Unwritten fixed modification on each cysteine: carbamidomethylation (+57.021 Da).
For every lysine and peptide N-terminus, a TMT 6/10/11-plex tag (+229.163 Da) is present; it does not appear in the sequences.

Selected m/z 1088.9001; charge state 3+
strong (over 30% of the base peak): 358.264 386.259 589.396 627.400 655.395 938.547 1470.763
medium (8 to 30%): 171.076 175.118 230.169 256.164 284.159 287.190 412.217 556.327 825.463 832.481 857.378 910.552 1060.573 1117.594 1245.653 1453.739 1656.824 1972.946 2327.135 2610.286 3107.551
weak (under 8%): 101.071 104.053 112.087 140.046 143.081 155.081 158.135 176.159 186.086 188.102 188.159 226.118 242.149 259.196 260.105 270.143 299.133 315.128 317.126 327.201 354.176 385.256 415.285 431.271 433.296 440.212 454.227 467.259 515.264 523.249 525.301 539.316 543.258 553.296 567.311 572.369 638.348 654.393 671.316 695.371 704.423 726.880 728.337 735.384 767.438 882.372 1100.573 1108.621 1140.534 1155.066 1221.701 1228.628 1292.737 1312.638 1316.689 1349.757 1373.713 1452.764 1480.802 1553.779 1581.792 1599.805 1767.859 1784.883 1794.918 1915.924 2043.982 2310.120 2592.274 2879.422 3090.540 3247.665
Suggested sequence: GVP(+15.99)GVP(+15.99)GIP(+15.99)GLAGMQGEPGAQGPMGADGKR
Confidence: 75%
Neutral mass: 3263.678 Da
Fragment annotation: 101.07 immonium Q; 104.05 immonium M; 112.09 immonium R-NH3; 143.08 int. P(+15.99)G-CO; 155.08 int. PG; 171.08 int. P(+15.99)G; 175.12 y1; 186.09 int. QG; 226.12 int. PGA; 230.17 tag ion; 242.15 int. GLA; 259.20 a1; 260.11 int. MQ; 270.14 int. VP(+15.99)G; 284.16 int. P(+15.99)GI; 287.19 b1; 315.13 int. QGE; 317.13 int. GMQ; 354.18 int. PGAQ; 358.26 a2; 386.26 b2; 412.22 int. P(+15.99)GLAG; 415.29 int. GK; 440.21 int. P(+15.99)GVP(+15.99)G; 454.23 int. P(+15.99)GIP(+15.99)G; 543.26 int. P(+15.99)GLAGM; 553.30 int. P(+15.99)GVP(+15.99)GI; 556.33 b4; 567.31 int. P(+15.99)GIP(+15.99)GL; 572.37 y3-NH3; 589.40 y3; 627.40 a5; 655.40 b5; 704.42 y4; 726.88 y13-H2O++; 825.46 b7; 832.48 y6; 910.55 a8; 938.55 b8; 1060.57 y8; 1100.57 y9-NH3; 1108.62 b10; 1117.59 y9; 1155.07 y22-H2O++; 1221.70 b11; 1228.63 y10-NH3; 1245.65 y10; 1292.74 b12; 1316.69 y11; 1349.76 b13; 1373.71 y12; 1452.76 y13-H2O; 1453.74 y13-NH3; 1470.76 y13; 1480.80 b14; 1581.79 y14-H2O; 1599.81 y14; 1656.82 y15; 1767.86 y16-NH3; 1784.88 y16; 1794.92 b17; 1915.92 y17; 1972.95 y18; 2043.98 y19; 2310.12 y22-NH3; 2327.14 y22; 2592.27 y25-H2O; 2610.29 y25; 2879.42 y28; 3090.54 b29

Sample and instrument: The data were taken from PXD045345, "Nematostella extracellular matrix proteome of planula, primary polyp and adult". Organism of origin: Nematostella vectensis. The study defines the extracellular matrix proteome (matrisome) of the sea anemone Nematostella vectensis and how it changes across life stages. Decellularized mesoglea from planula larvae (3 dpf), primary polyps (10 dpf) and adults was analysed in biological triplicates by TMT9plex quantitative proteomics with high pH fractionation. Conditions of this sample: material: decellularized mesoglea (extracellular matrix). Cleaved with trypsin. Spectrometer: Q Exactive.